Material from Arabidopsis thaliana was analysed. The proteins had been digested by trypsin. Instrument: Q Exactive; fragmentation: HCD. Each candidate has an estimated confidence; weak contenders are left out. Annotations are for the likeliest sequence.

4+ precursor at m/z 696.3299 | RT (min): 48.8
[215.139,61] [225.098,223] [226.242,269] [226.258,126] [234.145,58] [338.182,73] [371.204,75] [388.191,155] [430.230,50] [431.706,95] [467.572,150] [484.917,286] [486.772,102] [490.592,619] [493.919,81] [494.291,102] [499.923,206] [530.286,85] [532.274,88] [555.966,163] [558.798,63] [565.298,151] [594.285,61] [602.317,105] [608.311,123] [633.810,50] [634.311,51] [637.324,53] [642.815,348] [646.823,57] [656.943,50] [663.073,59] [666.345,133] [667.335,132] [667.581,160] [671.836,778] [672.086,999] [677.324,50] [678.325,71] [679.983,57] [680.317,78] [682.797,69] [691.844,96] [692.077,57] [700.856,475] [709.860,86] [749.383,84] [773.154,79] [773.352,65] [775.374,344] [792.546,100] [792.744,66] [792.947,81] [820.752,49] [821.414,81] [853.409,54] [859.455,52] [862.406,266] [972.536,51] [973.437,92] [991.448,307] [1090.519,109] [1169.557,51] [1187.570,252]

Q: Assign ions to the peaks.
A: y2 +SK = 234.145, y3 +H = 371.204, y6 +GSY = 678.325, y7 +P = 775.374, y7²⁺ = 388.191, y8 +S = 862.406, y8²⁺ = 431.706, y9 +E = 991.448, y10 +V = 1090.519, y11 +P = 1187.570, y11²⁺ = 594.285, y12²⁺ +P = 642.815, y24³⁺ = 853.409, b2 +SH = 225.098, b3 +L = 338.182, b8 = 859.455, b8²⁺ = 430.230, b9 +I = 972.536, b9²⁺ = 486.772, b10²⁺ +S = 530.286, b11²⁺ +G = 558.798, b12²⁺ +S = 602.317, b13²⁺ +Q = 666.345, y9-H2O = 973.437, y11-H2O = 1169.557, y12-H2O²⁺ = 633.810, y13-H3PO4²⁺ = 677.324, b14-H3PO4²⁺ = 700.856, b15-H3PO4²⁺ = 749.383, p-H3PO4⁴⁺ = 671.836, p-NH3⁴⁺ = 692.077, y12-H2O²⁺+i = 634.311, p-H3PO4⁴⁺+i = 672.086

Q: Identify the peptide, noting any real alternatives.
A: SHLRPPGNISGSQS[Phospho]PPVESPGSYHSK
Certainty: confident, 99%

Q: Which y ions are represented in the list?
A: y2, y3, y6, y7, y8, y9, y10, y11, y12 and y24.

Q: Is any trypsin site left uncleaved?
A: The peptide contains none.

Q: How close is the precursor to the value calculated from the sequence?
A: Compared with the calculated m/z (696.3291), the error amounts to +1.2 ppm.

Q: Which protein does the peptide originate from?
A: Auxilin-related protein 1 (AUXI1, Q9SU08), residues 299 to 324; number of other genes with the same peptide: 4.